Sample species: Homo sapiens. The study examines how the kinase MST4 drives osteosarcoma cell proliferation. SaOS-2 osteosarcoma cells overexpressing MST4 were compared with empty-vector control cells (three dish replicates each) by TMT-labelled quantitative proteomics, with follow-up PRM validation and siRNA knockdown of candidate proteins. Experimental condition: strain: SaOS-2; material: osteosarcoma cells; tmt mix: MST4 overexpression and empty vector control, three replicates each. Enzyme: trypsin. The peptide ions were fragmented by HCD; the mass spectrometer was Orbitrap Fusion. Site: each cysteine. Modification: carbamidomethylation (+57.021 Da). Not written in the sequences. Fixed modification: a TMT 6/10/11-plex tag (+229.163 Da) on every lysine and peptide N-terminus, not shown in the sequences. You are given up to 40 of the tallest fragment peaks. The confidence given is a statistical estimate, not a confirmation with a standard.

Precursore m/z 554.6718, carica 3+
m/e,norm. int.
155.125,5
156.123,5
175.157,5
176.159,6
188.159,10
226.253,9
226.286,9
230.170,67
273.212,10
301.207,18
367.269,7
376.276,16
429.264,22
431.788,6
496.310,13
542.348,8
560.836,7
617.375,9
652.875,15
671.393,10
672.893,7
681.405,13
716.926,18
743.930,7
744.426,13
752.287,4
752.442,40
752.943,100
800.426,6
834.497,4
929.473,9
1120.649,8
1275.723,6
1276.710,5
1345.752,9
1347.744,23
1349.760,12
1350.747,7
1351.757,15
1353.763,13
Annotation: 376.276 y(1), 367.269 y(2)++, 431.788 y(3)++, 496.310 y(4)++, 1120.649 y(5), 560.836 y(5)++, 617.375 y(6)++, 681.405 y(7)++, 301.207 b(1), 429.264 b(2), 542.348 b(3), 671.393 b(4), 800.426 b(5), 929.473 b(6), 672.893 y(7)-NH3++, 273.212 a(1), 230.170 intact tag
Interpretation: AQIEEEKK
Posterior probability: 50%
Competing matches: AQLEEEKK - 50%
The sequence fits with Ile and with Leu.